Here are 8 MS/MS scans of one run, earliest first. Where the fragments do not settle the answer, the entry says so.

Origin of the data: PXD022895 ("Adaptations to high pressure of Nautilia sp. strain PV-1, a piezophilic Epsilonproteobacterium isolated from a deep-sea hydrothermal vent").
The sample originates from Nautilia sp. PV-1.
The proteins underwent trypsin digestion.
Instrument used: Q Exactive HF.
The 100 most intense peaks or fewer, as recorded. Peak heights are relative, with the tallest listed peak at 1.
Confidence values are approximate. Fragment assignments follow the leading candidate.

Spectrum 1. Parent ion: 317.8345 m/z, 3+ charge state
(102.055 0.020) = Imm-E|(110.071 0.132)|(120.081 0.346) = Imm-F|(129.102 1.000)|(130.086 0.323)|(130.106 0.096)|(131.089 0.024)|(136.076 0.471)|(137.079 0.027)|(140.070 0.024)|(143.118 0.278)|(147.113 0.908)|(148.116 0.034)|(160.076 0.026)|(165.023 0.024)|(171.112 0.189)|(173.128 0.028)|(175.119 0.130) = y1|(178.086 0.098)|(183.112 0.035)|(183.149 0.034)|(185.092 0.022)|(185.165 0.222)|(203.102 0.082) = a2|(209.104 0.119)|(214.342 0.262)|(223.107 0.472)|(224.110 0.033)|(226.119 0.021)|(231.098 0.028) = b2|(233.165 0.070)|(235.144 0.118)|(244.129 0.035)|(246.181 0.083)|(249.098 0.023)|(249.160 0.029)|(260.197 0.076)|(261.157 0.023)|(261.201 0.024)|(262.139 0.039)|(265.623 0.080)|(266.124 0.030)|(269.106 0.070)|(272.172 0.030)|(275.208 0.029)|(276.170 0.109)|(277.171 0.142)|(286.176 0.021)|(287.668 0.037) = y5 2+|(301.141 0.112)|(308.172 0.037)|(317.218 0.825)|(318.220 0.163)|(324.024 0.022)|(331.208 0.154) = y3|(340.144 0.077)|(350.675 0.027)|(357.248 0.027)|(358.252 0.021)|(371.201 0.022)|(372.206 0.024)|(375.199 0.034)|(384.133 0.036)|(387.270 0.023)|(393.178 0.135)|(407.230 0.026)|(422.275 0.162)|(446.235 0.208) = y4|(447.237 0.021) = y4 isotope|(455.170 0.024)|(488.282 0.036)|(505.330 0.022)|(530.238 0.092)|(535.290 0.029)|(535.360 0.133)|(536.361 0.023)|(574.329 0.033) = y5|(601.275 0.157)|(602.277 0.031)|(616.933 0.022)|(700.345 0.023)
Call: TEFKDGVR (medium, 75%) / something else (very low, 25%)

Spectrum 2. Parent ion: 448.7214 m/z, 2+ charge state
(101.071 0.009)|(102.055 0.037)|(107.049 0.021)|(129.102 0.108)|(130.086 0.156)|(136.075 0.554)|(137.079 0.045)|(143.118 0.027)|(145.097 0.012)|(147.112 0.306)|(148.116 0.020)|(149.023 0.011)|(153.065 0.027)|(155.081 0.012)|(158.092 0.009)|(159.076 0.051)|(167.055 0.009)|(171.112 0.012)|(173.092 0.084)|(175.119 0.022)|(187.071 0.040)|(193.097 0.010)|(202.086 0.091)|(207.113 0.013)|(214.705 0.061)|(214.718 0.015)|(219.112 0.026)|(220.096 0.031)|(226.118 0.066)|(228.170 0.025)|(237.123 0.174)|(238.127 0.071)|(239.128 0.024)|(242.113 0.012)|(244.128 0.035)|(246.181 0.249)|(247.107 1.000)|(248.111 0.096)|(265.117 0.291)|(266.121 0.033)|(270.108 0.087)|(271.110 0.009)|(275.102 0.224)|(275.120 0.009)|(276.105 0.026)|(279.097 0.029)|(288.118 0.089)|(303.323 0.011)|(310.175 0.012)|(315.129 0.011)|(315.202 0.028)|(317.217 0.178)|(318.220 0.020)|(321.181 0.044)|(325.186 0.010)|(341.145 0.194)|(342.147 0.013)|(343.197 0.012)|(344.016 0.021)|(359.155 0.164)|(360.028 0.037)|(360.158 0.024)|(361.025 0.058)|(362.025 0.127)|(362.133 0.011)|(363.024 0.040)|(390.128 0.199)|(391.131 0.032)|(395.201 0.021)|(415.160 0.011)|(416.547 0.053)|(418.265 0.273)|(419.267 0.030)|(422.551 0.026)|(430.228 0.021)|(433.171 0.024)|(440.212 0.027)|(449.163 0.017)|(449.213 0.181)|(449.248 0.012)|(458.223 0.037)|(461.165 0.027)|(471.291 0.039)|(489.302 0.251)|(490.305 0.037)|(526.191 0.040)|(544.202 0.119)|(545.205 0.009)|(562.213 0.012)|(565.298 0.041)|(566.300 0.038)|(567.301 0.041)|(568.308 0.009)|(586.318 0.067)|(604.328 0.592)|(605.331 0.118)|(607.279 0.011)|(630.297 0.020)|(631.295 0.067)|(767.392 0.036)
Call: none found

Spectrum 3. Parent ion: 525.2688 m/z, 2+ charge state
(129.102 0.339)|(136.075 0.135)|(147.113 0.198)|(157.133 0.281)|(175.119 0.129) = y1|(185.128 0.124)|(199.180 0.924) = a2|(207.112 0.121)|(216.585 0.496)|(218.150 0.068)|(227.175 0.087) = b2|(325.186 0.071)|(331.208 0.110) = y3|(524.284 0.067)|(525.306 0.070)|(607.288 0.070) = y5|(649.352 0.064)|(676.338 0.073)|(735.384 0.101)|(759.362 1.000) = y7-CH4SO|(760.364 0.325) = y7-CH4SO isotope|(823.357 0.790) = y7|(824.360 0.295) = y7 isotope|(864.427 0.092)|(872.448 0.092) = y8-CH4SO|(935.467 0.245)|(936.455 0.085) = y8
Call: IISEM[Oxidation]EGVR (fairly high, 90%)
Calculated monoisotopic mass: 1048.5223 Da
Order taken from the database: S3-E4, M5-E6, G7-V8

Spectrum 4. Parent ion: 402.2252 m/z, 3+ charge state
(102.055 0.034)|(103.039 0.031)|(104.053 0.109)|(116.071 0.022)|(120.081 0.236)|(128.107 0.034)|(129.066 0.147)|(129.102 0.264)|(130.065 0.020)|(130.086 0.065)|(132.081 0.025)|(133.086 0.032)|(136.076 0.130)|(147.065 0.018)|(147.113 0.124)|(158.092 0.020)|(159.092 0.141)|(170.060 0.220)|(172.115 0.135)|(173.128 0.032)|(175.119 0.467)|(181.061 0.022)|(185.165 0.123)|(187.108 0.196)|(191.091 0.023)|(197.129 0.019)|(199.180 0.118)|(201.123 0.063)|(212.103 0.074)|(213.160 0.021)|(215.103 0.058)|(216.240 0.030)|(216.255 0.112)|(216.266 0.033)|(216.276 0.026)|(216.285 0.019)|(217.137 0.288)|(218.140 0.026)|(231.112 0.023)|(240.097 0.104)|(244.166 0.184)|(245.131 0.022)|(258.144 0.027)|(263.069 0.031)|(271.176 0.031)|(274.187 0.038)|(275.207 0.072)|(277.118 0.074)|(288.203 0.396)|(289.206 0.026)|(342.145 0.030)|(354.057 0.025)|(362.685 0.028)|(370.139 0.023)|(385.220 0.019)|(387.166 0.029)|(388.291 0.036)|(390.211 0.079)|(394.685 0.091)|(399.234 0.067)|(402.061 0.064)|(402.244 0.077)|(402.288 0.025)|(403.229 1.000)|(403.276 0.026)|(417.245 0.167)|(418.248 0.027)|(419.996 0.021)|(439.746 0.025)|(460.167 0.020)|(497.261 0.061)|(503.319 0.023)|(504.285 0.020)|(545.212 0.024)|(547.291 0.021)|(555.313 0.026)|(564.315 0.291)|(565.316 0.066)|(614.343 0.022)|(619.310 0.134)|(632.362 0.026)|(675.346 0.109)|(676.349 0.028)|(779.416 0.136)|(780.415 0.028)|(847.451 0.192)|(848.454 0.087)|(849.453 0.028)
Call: unidentified

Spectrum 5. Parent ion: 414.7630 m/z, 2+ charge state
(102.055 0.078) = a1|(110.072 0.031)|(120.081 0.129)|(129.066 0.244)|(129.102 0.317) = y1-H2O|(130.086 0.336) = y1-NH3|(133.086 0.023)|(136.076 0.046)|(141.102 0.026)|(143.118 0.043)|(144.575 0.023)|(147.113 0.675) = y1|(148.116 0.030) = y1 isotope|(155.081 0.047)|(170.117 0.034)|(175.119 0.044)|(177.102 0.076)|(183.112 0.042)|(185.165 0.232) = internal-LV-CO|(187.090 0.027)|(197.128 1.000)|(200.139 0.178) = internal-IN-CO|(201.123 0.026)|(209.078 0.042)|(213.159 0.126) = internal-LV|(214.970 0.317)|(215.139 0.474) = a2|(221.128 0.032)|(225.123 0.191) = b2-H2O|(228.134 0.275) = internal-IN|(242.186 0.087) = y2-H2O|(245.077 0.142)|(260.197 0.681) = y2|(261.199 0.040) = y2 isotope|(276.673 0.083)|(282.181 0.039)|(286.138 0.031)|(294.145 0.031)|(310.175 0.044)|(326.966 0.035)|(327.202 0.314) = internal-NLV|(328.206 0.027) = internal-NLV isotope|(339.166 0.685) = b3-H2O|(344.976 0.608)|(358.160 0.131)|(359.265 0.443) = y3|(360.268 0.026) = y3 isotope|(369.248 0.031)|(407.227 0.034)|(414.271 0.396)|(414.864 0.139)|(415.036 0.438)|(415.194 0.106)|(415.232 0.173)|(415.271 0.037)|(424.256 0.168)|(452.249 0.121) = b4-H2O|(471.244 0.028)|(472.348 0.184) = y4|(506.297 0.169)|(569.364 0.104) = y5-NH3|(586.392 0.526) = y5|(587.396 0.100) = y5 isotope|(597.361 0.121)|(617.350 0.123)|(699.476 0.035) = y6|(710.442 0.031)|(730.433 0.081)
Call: EINLVIK (high, 98%)
Calculated monoisotopic mass: 827.5117 Da
Order taken from the database: none

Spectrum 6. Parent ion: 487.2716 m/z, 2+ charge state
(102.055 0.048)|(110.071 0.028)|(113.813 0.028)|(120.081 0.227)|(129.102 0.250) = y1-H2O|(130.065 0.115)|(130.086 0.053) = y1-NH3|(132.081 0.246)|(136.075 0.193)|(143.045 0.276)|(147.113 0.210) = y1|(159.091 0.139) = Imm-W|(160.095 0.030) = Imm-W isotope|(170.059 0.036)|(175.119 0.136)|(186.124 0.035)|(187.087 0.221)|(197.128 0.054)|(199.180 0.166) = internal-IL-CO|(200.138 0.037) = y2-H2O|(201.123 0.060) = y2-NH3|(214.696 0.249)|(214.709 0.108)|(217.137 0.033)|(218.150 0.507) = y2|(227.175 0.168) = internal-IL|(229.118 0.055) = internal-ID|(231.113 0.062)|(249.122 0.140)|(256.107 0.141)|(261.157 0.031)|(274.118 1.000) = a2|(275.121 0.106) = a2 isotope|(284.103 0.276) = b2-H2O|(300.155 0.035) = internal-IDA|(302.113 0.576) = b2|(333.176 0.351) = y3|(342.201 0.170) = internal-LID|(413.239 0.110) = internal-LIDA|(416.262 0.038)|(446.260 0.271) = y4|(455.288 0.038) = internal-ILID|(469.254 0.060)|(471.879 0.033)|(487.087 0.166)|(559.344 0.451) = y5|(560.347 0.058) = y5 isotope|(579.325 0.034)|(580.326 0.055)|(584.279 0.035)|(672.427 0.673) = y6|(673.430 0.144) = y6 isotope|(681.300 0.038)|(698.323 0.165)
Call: DWILIDAK (high, 98%)
Calculated monoisotopic mass: 972.5280 Da
Order taken from the database: D1-W2

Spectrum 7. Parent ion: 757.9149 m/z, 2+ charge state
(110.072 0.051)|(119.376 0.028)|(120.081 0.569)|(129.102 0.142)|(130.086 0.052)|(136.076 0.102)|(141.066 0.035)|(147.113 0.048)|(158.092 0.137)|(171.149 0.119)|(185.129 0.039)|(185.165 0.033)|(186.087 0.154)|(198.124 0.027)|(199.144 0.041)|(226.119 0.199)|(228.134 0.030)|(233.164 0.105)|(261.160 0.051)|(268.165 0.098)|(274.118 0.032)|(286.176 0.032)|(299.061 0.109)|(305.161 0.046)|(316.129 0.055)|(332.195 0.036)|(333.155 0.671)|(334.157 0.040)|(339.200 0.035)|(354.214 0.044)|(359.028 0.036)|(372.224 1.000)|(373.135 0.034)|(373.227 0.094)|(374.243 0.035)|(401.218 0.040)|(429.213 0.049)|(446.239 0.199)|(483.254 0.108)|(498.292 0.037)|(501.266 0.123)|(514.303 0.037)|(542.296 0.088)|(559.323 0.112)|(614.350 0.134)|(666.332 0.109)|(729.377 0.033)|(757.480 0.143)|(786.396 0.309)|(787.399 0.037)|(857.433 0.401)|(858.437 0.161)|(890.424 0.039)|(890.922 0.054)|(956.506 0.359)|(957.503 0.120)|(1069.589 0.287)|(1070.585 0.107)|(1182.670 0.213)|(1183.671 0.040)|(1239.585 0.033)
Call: unidentified

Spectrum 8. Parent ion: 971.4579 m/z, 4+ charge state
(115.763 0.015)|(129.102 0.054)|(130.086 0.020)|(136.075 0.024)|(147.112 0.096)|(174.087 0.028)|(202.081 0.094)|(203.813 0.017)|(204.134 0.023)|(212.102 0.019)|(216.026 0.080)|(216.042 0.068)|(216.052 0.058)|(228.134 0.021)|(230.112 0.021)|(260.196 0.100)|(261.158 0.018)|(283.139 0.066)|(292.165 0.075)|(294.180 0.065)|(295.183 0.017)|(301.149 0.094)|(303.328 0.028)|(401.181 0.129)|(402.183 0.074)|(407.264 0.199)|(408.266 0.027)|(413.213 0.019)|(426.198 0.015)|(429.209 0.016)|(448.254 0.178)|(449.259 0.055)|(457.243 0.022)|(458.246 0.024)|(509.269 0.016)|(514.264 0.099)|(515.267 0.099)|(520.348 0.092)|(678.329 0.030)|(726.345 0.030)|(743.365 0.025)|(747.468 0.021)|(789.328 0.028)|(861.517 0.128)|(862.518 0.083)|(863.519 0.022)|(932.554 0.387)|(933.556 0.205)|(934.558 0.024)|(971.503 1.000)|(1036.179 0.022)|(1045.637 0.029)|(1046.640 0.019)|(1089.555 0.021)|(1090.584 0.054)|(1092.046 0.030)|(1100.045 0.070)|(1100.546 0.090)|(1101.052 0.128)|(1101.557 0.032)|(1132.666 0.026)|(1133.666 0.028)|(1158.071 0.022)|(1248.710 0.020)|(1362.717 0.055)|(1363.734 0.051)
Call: no peptide assigned